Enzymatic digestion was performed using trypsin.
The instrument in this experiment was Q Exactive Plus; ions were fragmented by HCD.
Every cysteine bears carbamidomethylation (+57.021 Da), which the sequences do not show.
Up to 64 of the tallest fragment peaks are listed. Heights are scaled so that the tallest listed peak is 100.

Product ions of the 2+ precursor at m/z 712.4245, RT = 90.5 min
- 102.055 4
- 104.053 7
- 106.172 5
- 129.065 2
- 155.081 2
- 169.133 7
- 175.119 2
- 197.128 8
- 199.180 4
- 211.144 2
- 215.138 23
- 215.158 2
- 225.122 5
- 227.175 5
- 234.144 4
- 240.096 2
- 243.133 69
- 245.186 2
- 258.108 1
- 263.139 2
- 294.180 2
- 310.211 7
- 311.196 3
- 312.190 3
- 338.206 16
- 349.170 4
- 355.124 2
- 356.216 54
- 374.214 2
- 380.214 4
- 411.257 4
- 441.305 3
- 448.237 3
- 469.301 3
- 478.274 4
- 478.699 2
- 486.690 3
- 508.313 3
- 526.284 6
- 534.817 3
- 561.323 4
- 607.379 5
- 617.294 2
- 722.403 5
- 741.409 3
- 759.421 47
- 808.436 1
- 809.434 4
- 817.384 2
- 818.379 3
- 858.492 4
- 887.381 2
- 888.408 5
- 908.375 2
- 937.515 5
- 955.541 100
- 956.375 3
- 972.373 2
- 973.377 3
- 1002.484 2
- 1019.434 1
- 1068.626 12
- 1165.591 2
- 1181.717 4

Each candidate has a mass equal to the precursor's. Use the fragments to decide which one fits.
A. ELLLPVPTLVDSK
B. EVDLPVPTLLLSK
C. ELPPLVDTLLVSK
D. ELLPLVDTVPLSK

A fits best. Matched b and y ions by option: 15 for A, 1 for B, 3 for C and 9 for D.

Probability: 99%
Ions assigned:
102.055 → a1
169.133 → int(PV-CO)
197.128 → int(PV)
199.180 → int(LL-CO)
211.144 → int(LP)
215.138 → a2
225.122 → b2-H2O
227.175 → int(LL)
234.144 → y2
243.133 → b2
294.180 → int(PVP)
310.211 → int(LPV)
312.190 → int(PTL)
338.206 → b3-H2O
349.170 → y3
356.216 → b3
380.214 → y7^2+
411.257 → int(VPTL)
441.305 → a4
448.237 → y4
469.301 → b4
478.274 → y9^2+
508.313 → int(PVPTL)
526.284 → int(PTLVD)
534.817 → y10^2+
561.323 → y5
607.379 → int(PVPTLV)
741.409 → y7-H2O
759.421 → y7
858.492 → y8
955.541 → y9
1068.626 → y10
1181.717 → y11